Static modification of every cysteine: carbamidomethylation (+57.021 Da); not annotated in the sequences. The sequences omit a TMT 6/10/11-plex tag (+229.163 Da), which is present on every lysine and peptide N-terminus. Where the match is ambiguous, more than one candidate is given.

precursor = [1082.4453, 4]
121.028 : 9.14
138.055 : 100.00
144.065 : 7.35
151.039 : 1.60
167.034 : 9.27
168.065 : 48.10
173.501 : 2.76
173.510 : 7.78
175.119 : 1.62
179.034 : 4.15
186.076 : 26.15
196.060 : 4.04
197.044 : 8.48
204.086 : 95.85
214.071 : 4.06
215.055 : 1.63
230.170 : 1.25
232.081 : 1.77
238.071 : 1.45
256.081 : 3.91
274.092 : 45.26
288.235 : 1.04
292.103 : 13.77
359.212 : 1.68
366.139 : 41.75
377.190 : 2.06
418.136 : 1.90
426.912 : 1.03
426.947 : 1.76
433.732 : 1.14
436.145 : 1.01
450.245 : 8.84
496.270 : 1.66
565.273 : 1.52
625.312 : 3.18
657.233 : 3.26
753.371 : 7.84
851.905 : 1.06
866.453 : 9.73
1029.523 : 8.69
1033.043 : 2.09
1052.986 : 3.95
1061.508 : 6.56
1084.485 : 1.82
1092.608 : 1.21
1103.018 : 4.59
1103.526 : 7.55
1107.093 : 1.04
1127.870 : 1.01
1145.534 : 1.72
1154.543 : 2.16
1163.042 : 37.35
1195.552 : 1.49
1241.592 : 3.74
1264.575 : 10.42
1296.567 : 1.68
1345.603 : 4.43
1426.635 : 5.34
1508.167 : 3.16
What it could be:
1) EHEGAIYPDN(+2204.77)TTDFQR: very likely, 90%
Mass error: -3.9 ppm | Explained intensity: 83% | Protein match: Ceruloplasmin (CP, P00450) | Organism: Homo sapiens | Neutral mass: 4325.752 Da | Order not shown by the fragments: G4-A5, P8-D9, N10-T12, F14-Q15
Fragment annotation:
oxonium HexNAc fragment: 138.055
oxonium HexNAc fragment: 144.065
oxonium HexNAc-2H2O: 168.065
y1: 175.119
oxonium HexNAc-H2O: 186.076
oxonium HexNAc: 204.086
whole tag: 230.170
oxonium NeuAc-H2O: 274.092
oxonium NeuAc: 292.103
b1: 359.212
oxonium HexHexNAc: 366.139
b5(2+): 377.190
b6(2+): 433.732
y3: 450.245
b2: 496.270
y4: 565.273
b3: 625.312
oxonium HexHexNAcNeuAc: 657.233
b5: 753.371
b6: 866.453
b7: 1029.523
Y0(2+): 1061.508
Y1(2+): 1163.042
b9: 1241.592
Y2(2+): 1264.575
Y3(2+): 1345.603
Y4(2+): 1426.635

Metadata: Taxonomy: Homo sapiens. SDS lysis of frozen tumour tissue, pooling per subgroup, trypsin digestion, TMT 4-plex labelling, basic pH RP fractionation into 12 fractions, TiO2 phosphopeptide enrichment; nanoLC-MS/MS on Orbitrap Fusion/Velos, HCD, data-dependent. Proteins were proteolysed with trypsin. The technique used to fragment the peptides was HCD.